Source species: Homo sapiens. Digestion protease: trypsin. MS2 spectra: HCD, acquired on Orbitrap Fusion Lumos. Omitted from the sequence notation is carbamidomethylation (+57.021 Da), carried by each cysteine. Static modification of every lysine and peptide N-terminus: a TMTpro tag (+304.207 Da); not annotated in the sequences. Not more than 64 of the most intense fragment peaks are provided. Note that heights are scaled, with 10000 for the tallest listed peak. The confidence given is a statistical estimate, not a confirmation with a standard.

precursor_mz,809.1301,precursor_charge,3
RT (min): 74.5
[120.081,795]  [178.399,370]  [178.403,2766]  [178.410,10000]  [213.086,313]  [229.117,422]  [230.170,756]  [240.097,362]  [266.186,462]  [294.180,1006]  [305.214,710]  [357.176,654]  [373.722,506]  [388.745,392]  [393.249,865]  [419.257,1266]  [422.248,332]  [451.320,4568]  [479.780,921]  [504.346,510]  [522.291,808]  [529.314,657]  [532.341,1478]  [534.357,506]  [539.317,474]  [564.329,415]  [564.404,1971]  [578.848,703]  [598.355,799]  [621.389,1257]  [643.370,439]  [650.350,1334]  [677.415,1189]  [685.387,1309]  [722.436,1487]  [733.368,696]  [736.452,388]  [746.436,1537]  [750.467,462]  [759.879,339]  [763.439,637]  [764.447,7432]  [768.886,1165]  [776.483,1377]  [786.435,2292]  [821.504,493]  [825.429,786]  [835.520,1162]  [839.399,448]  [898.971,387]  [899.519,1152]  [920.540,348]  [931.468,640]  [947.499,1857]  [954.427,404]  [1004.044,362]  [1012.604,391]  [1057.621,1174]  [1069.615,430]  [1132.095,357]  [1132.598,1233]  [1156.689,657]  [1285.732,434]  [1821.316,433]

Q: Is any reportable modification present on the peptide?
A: Yes, list oxidation on M16.

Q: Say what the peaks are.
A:
294.180  PPV internal
305.214  whole tag
357.176  VEQ internal
393.249  PPVV internal
451.320  y_1
522.291  PPVVE internal
534.357  y_2-CH4SO
564.329  b_3
598.355  y_2
621.389  y_3-CH4SO
650.350  PPVVEQ internal
677.415  b_4
685.387  y_3
722.436  y_4-CH4SO
736.452  a_5
746.436  b_5-H2O
764.447  b_5
786.435  y_4
835.520  y_5-CH4SO
899.519  y_5
1012.604  y_6
1057.621  b_8
1156.689  b_9
1285.732  b_10

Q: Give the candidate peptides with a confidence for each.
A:
1. ATSLSPPVVEQIITSM(ox)K (prob. 0.90)

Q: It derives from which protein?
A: Serine palmitoyltransferase 2 (SPTLC2, O15270), residues 408 to 424.

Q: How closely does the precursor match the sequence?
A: Compared with the calculated m/z (809.1338), the error amounts to -4.5 ppm.

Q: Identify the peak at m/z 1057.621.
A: m/z 1057.621: b_8, the first 8 residues (ATSLSPPV), charge 1+.

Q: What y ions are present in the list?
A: y1, y2, y3, y4, y5 and y6.